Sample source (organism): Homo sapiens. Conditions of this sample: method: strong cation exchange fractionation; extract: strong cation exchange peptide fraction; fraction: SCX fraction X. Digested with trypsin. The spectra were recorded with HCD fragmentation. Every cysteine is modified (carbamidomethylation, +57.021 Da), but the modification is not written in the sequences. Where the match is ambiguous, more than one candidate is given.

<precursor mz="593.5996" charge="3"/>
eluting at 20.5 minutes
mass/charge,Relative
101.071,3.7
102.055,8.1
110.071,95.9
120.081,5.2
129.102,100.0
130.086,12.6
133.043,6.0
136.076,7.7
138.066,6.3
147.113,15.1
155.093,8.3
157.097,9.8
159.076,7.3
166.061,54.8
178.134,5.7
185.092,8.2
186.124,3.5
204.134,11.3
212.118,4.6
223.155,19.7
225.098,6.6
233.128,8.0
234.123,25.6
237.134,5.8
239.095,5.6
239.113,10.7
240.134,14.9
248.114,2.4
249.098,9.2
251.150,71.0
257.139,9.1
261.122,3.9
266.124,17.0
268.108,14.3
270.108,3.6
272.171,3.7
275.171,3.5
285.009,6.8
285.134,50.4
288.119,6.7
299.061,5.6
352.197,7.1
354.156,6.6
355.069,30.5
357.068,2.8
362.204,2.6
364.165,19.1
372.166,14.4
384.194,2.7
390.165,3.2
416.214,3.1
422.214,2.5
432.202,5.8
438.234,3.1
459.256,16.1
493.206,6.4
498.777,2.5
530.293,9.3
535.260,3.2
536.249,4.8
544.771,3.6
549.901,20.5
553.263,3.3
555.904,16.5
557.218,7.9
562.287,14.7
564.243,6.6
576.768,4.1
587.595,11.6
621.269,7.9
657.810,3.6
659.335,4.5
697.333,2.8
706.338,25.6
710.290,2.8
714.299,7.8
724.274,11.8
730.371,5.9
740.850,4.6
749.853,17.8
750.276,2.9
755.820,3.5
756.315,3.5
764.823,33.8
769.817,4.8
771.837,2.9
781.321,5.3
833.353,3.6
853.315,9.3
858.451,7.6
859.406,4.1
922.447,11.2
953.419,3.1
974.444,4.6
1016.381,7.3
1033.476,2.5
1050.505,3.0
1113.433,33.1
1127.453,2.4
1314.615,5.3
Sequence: IHTGEKPYECAECGK (probable, 85%)
Modified residues: only the fixed ones
Elemental formula: C74H115N21O26S2
Precursor error: +0.3 ppm
Explained intensity: 49%
Measured neutral mass: 1777.777 Da
Residues the ladder does not order: G4-E5
What each peak is:
mz,ion
102.055,Imm-E
110.071,Imm-H
129.102,y1-H2O
130.086,y1-NH3
133.043,Imm-C(cam)
136.076,Imm-Y
147.113,y1
186.124,y2-H2O
204.134,y2
223.155,a2
251.150,b2
270.108,int. TGE-H2O
288.119,int. TGE
352.197,b3
364.165,y3
390.165,int. PYE
416.214,int. TGEK
493.206,y4
555.904,y14+++
557.218,y9++
564.243,y5
587.595,p-H2O+++
621.269,y10++
714.299,y12++
724.274,y6
750.276,int. PYECAE
755.820,y13-H2O++
756.315,y13-NH3++
764.823,y13++
833.353,y14++
853.315,y7
1016.381,y8
1113.433,y9